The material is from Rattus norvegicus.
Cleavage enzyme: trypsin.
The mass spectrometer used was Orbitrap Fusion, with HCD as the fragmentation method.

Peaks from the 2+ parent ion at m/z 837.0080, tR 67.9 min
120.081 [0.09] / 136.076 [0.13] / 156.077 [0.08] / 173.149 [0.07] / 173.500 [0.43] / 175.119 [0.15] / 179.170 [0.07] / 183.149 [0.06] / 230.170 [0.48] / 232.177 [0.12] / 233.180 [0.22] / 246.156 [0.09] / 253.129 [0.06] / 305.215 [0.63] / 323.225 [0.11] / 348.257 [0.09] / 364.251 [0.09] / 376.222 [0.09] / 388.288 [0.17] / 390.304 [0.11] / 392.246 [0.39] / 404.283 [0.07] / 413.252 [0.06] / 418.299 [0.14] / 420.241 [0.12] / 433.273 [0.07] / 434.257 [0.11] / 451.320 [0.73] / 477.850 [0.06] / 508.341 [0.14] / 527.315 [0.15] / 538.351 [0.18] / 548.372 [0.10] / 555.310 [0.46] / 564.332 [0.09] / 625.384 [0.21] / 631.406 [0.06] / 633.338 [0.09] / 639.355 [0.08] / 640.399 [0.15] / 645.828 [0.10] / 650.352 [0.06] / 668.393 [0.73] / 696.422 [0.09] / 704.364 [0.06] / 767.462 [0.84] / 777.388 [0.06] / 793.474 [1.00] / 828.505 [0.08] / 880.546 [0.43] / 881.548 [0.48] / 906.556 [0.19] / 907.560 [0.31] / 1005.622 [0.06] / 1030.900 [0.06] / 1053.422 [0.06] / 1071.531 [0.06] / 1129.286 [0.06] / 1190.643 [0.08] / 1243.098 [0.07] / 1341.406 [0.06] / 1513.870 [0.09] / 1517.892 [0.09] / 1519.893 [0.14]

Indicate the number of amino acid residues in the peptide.
Length: 10 residues.

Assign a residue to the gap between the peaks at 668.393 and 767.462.
The gap amounts to 99.069; the matching residue is valine (V) at residue mass 99.068.

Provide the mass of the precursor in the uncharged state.
(m/z − 1.00728) × 2 = 1672.001 Da.

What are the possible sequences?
{"(+304.21)-SYLVLPASSK(+304.21)": "confident"}

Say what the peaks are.
451.320: y1
538.351: y2
625.384: y3
696.422: y4
793.474: y5
906.556: y6
1005.622: y7
392.246: b1
555.310: b2
668.393: b3
767.462: b4
880.546: b5
364.251: a1
527.315: a2
640.399: a3
376.222: YLV internal
136.076: Y immonium
305.215: cleaved tag
881.548: b5 13C

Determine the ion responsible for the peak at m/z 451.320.
For m/z 451.320, the assignment is y1: the last residue (K), charge 1+.

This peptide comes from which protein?
Contactin associated protein family member 4 (Cntnap4, A0ABK0L7V6), residues 415 to 424.

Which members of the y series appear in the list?
y1, y2, y3, y4, y5, y6 and y7.